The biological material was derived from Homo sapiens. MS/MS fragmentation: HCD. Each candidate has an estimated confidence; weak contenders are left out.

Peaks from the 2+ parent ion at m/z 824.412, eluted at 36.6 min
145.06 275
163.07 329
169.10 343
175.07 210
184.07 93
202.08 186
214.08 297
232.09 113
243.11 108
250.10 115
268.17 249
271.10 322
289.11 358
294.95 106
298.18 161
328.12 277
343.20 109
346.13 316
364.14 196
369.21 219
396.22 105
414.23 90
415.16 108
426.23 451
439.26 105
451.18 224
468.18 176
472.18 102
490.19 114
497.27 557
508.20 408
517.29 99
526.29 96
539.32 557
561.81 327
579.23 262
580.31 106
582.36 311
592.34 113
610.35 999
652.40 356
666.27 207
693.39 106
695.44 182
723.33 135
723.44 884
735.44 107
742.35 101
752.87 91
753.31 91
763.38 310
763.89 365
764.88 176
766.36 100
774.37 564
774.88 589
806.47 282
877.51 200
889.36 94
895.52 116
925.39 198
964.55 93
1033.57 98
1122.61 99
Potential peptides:
  APVTGALITASSAGSGGSSG [99%]
Modified residues: none | Elemental formula: C67H114N20O28 | Monoisotopic mass: 1646.8111 Da | Bonds covered: 15 of 19 | Protein: H2.0-like homeobox protein (HLX, Q14774) | Observed mass: 1646.809 Da | Residues the ladder does not order: A1-P2, T9-A10, S19-G20
Fragment matches:
163.07,y2
250.10,y3
364.14,y5
451.18,y6
508.20,y7
579.23,y8
666.27,y9
753.31,y10
925.39,y12
169.10,b2
268.17,b3
369.21,b4
426.23,b5
497.27,b6
610.35,b7
723.44,b8
895.52,b10
145.06,y2-18
232.09,y3-18
289.11,y4-18
346.13,y5-18
490.19,y7-18
592.34,b7-18
806.47,b9-18
877.51,b10-18
964.55,b11-18
1122.61,b13-18
582.36,a7
695.44,a8
175.07,internal SS
184.07,internal GSG-18
202.08,internal GSG
298.18,internal PVT
343.20,internal TGAL
539.32,internal PVTGAL